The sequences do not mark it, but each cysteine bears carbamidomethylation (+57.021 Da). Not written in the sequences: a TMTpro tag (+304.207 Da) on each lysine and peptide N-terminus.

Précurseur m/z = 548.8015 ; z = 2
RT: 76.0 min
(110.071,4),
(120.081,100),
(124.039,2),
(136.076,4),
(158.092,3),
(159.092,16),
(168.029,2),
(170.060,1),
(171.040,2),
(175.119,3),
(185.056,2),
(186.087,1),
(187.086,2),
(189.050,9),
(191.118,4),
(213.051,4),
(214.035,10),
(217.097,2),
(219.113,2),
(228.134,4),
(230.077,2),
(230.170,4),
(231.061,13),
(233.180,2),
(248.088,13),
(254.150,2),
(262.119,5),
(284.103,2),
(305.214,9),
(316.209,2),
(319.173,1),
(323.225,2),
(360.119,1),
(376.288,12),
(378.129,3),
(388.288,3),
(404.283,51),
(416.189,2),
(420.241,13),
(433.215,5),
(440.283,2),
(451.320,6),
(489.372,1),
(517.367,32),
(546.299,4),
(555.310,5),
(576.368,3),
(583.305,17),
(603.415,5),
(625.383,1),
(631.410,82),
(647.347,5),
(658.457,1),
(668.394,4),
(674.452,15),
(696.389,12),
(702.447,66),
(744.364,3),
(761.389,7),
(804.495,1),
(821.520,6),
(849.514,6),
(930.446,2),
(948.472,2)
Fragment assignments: F immonium 120.081, b3 631.410, b4 702.447, b1 404.283, b2 517.367, a4 674.452, y2 248.088, y2-NH3 231.061, a1 376.288, whole tag 305.214, b5 849.514, a5 821.520, a3 603.415, internal FN 262.119, internal AF-CO 191.118, internal IN 228.134, internal NA-CO 158.092, y3-NH3 378.129, y2-H2O 230.077, internal AF 219.113, a2 489.372, internal NA 186.087
Leading candidate: VINAFND - 90%
Formula: C43[13C]7H78N10[15N]2O15 | Calculated monoisotopic mass: 1095.5885 Da | Mass error: -0.1 ppm | Matched intensity: 71% | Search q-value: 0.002 | Measured neutral mass: 1095.588 Da | Specificity: one end was not made by the enzyme | Stretches of unproven order: N6-D7

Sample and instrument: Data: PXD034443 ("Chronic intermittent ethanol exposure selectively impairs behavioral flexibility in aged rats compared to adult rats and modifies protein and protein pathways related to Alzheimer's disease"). Species of origin: Rattus norvegicus. The sample: material: hippocampus; time: young adult (8 weeks old at start); tmt mix: ethanol gavage and water gavage rats; fraction: 13. The digestion used trypsin. Acquired on Q Exactive HF.